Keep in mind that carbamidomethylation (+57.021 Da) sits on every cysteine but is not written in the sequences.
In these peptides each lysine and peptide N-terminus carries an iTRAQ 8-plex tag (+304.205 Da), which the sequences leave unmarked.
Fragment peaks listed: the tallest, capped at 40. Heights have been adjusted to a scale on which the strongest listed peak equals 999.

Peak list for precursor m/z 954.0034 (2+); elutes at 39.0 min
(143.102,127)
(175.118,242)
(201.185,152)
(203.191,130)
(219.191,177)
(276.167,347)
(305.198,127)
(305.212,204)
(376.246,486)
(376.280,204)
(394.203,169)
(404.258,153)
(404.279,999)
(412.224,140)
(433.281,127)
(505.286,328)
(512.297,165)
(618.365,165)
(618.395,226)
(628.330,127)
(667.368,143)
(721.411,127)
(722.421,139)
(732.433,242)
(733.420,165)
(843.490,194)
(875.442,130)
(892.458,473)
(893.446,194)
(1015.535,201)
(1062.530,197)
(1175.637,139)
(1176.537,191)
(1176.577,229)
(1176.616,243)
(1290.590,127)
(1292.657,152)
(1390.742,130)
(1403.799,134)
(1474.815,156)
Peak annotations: 376.246 b1; 892.458 y7; 276.167 y2; 505.286 b2; 175.118 y1; 732.433 b4; 305.212 whole tag; 1015.535 b6; 618.365 b3; 875.442 y7-NH3
Call: AELNPWPEYINTR
Estimated confidence: 0.99
Not ruled out: nothing close
Precursor error: +1.6 ppm | Backbone bonds with an ion: 7 of 12 | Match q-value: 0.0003 | Protein: threonine--tRNA ligase (TARS1, A0ABI7Z6J8) | Protein's organism: Felis catus

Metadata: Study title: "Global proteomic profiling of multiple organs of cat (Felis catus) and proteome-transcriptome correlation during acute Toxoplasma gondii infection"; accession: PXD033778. The sample is from Felis catus. Conditions of this sample: time: 7 days post-infection. Proteins were cut into peptides with trypsin. The spectra were recorded on TripleTOF 5600.